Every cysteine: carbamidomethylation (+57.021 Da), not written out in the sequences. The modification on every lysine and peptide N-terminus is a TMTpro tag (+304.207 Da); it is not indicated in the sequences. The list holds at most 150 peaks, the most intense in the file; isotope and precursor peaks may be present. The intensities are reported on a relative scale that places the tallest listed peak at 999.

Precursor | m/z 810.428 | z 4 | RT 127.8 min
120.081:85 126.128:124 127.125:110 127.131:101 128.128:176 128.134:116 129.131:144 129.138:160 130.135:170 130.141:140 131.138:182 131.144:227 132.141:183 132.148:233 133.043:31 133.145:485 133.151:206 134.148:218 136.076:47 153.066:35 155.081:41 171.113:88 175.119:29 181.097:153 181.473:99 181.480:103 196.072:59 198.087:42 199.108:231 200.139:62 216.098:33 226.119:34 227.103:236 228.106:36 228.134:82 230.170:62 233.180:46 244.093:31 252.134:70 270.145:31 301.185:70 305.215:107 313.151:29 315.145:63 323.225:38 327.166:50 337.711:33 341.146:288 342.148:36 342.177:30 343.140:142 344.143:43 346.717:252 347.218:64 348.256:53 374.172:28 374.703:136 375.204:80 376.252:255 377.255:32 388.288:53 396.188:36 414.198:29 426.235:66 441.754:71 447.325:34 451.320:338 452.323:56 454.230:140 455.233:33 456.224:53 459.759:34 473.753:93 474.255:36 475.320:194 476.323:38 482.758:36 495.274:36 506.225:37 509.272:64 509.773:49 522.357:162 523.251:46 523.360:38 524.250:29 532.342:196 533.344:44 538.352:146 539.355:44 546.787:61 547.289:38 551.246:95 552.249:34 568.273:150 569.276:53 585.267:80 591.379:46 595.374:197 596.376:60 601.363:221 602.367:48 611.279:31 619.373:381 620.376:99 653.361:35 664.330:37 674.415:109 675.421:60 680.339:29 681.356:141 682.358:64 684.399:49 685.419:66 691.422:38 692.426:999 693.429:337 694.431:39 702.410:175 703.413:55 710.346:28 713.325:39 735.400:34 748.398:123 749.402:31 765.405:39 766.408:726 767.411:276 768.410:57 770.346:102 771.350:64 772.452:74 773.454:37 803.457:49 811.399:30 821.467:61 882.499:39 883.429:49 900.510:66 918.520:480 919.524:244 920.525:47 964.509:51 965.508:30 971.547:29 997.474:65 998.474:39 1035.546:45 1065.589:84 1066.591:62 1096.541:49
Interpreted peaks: 451.320 y1 +K | 538.352 y2 +S | 595.374 y3 +G | 692.426 y4 +P | 346.717 y4++ | 821.467 y5 +E | 918.520 y6 +P | 1065.589 y7 +F | 376.252 b1 +A | 475.320 b2 +V | 532.342 b3 +G | 619.373 b4 +S | 766.408 b5 +M(ox) | 964.509 b7 +PT | 1035.546 b8 +A | 674.415 y4-H2O | 337.711 y4-H2O++ | 803.457 y5-H2O | 900.510 y6-H2O | 601.363 b4-H2O | 702.410 b5-CH4SO | 748.398 b5-H2O | 971.547 b8-CH4SO | 348.256 a1 | 447.325 a2 | 591.379 a4 | 155.081 int PG | 171.113 int PT-CO | 181.097 int PT-H2O | 198.087 int AGS-H2O | 199.108 int PT | 200.139 int NL-CO | 216.098 int AGS | 227.103 int PE | 228.134 int NL | 244.093 int EN | 252.134 int PTA-H2O | 270.145 int PTA | 327.166 int PTAG | 341.146 int PEN | 342.177 int NLN | 374.172 int FPE | 375.204 int NLF | 414.198 int PTAGS | 454.230 int PENL | 568.273 int PENLN | 681.356 int PENLNL | 120.081 F immonium | 305.215 tag ion | 126.128 reporter | 127.125 reporter | 127.131 reporter | 128.128 reporter | 128.134 reporter | 129.131 reporter | 129.138 reporter | 130.135 reporter | 130.141 reporter | 131.138 reporter | 131.144 reporter | 132.141 reporter | 132.148 reporter | 133.145 reporter | 133.151 reporter | 134.148 reporter | 228.106 int PE isotope | 342.148 int PEN isotope | 347.218 y4++ isotope | 377.255 b1 isotope | 452.323 y1 isotope | 455.233 int PENL isotope | 476.323 b2 isotope | 533.344 b3 isotope | 539.355 y2 isotope | 569.276 int PENLN isotope | 596.376 y3 isotope | 602.367 b4-H2O isotope | 620.376 b4 isotope | 675.421 y4-H2O isotope | 682.358 int PENLNL isotope | 693.429 y4 isotope | 694.431 y4 2nd isotope | 703.413 b5-CH4SO isotope | 749.402 b5-H2O isotope | 767.411 b5 isotope | 768.410 b5 2nd isotope | 919.524 y6 isotope | 920.525 y6 2nd isotope | 965.508 b7 isotope | 1066.591 y7 isotope
Candidate peptides:
1) AVGSM(ox)PTAGSAGSVPENLNLFPEPGSK (confidence 0.99)
Modified residues: oxidation on M5 | Chemical formula: C129[13C]14H230N32[15N]4O46S | Explained intensity: 79% | Cleavages seen: 14 of 26 | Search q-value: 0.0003 | Protein match: Stromal membrane-associated protein 2 (Smap2, Q7TN29) | Residues the ladder does not order: P6-T7, G9-L20

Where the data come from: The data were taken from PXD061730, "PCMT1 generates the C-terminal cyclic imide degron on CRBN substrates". The study covers Homo sapiens and Mus musculus. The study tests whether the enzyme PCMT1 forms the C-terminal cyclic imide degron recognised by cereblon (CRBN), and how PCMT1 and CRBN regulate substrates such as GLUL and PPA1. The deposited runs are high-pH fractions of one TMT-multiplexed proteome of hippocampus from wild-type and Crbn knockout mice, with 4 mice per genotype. Conditions of this sample: run type: fraction series; material: hippocampus; tmt channels: wild type and Crbn knockout mice (4 each); fraction: 14. Proteolysis: trypsin. The peptide ions were fragmented by HCD; the mass spectrometer was Orbitrap Eclipse.